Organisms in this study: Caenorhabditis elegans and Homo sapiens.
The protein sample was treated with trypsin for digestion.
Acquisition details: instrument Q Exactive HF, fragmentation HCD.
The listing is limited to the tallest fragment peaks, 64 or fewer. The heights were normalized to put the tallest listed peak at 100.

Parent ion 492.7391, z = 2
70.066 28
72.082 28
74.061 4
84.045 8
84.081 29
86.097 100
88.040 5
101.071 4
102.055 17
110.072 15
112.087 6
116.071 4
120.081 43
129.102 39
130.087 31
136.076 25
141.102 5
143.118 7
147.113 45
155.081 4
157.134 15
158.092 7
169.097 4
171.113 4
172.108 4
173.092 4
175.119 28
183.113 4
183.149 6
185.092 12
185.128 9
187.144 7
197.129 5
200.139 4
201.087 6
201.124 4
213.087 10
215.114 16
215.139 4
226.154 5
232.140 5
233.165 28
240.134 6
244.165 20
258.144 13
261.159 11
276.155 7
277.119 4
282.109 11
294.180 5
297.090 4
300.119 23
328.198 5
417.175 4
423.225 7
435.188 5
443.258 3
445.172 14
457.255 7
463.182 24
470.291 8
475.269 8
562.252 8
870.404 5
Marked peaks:
147.11	y1 +K
294.18	y2 +F
300.12	b3 +SDP
463.18	b4 +Y
129.10	y1-H2O
130.09	y1-NH3
282.11	b3-H2O
445.17	b4-H2O
435.19	a4
185.09	internal DP-CO
213.09	internal DP
70.07	immonium P
84.08	immonium K-NH3
86.10	immonium L/I
88.04	immonium D
120.08	immonium F
136.08	immonium Y
Putative IDs:
* SDPYLN(deam)FK [90%]
Modifications: deamidation on N6 | Elemental formula: C46H65N9O15 | Calculated mass: 983.4600 Da | Intensity explained: 53% | Bonds covered: 4 of 7 | Neutral mass: 983.464 Da | Order not fixed by the main ion series: S1-P3, L5-N6